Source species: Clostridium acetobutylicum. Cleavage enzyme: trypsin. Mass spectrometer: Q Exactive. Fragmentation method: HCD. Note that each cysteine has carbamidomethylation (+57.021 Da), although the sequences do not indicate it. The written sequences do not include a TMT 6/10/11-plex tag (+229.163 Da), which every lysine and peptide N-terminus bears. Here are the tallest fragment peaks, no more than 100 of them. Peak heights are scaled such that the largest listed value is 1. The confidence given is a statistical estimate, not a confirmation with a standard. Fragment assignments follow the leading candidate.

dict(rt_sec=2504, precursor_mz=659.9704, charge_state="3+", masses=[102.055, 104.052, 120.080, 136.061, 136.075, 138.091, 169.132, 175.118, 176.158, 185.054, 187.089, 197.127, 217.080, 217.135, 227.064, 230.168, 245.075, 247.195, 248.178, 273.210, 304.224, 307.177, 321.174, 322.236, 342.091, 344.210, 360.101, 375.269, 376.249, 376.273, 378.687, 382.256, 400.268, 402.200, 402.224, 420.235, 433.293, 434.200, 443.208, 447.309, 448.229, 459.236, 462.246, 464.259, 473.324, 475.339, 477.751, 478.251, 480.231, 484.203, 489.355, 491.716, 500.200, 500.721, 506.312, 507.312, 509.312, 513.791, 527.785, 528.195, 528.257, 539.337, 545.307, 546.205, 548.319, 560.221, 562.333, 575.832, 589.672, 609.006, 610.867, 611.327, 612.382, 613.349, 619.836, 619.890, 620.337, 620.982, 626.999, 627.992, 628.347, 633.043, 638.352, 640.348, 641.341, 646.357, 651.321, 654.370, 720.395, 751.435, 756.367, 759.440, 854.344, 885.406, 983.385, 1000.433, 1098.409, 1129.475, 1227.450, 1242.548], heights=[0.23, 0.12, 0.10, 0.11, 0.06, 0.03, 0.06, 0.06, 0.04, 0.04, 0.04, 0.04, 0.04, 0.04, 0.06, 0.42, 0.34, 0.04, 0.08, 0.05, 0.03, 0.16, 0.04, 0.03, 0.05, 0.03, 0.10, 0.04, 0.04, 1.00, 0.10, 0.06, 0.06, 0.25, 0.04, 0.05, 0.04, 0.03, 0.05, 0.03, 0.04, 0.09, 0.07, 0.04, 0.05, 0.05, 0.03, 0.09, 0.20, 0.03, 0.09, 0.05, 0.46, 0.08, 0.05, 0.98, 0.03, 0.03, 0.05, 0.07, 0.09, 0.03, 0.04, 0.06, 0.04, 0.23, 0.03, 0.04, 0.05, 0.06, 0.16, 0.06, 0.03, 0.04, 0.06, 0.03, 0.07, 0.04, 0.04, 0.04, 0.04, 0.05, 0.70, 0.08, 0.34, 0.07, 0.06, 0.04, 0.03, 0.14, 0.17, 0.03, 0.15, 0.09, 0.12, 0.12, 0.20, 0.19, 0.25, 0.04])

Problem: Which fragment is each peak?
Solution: 376.273 y1, 507.312 y2, 638.352 y3, 751.435 y4, 344.210 b1, 459.236 b2, 854.344 b5, 983.385 b6, 1098.409 b7, 1227.450 b8, 620.337 y3-H2O, 528.257 b3-H3PO4, 641.341 b4-H3PO4, 756.367 b5-H3PO4, 885.406 b6-H3PO4, 1000.433 b7-H3PO4, 1129.475 b8-H3PO4, 1242.548 b9-H3PO4, 217.080 int. DE-CO, 227.064 int. DE-H2O, 245.075 int. DE, 342.091 int. DED-H2O, 360.101 int. DED, 102.055 imm(E), 104.052 imm(M), 230.168 whole tag

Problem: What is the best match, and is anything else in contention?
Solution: NDS[Phospho]IDEDELMMK
Estimated confidence: confident, 99%